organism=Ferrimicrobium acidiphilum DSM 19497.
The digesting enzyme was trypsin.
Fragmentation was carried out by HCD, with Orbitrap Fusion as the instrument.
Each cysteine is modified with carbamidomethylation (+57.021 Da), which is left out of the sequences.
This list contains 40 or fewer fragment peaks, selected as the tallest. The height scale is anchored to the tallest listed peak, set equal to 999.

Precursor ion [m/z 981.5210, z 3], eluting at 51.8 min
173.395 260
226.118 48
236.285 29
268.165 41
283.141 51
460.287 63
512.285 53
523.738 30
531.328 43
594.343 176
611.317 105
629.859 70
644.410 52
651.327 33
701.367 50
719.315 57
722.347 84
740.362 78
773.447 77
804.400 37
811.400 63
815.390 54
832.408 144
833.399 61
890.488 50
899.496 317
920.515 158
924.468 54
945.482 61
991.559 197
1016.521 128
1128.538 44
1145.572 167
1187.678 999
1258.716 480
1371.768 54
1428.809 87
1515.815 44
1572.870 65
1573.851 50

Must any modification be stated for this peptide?
The answer is no.

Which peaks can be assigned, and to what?
* 1187.678 = y11
* 1258.716 = y12
* 899.496 = y18++
* 991.559 = y9
* 594.343 = y11++
* 1145.572 = b10
* 920.515 = y8
* 832.408 = b7
* 1016.521 = b9
* 1428.809 = y14
* 773.447 = y7
* 629.859 = y12++
* 1572.870 = y16
* 460.287 = y4
* 945.482 = b8
* 719.315 = b6
* 815.390 = b7-NH3
* 644.410 = y6
* 283.141 = int PQG
* 890.488 = y18-H2O++
* 226.118 = int PQ
* 1128.538 = b10-NH3
* 531.328 = y5
* 268.165 = int APV

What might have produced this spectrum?
MITNCVILAEPQGSGIAPVAFELATLAR 0.99

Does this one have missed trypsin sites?
No, none.

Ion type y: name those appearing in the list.
y4, y5, y6, y7, y8, y9, y11, y12, y14, y16 and y18.